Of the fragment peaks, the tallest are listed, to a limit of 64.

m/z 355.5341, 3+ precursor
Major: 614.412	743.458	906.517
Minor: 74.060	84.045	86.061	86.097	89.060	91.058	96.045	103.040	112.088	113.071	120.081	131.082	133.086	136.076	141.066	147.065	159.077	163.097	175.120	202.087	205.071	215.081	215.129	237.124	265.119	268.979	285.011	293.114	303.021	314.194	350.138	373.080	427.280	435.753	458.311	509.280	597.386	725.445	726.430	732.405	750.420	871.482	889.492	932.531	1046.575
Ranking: {"GTYEGLLRR": "99%"}
Modified residues: none | Formula: C46H77N15O14 | Calculated monoisotopic mass: 1063.5774 Da | Error: +2.8 ppm | Source protein: L-dopachrome tautomerase (DCT, P40126) | Measured neutral mass: 1063.580 Da
Fragment annotation:
74.060: immonium T
84.045: immonium E-H2O
86.097: immonium L/I
112.088: immonium R-NH3
131.082: a_2
136.076: immonium Y
141.066: b_2-H2O
159.077: b_2
175.120: y_1
237.124: internal TY-CO
265.119: internal TY
293.114: internal YE
314.194: y_2-NH3
350.138: internal YEG
427.280: y_3-NH3
597.386: y_5-NH3
614.412: y_5
725.445: y_6-H2O
726.430: y_6-NH3
743.458: y_6
889.492: y_7-NH3
906.517: y_7

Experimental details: In terms of species, the sample is from Homo sapiens. The sample: extract: MHC class I immunoprecipitated peptides. Enzyme field: none; sample not digested. Spectrometer: orbitrap.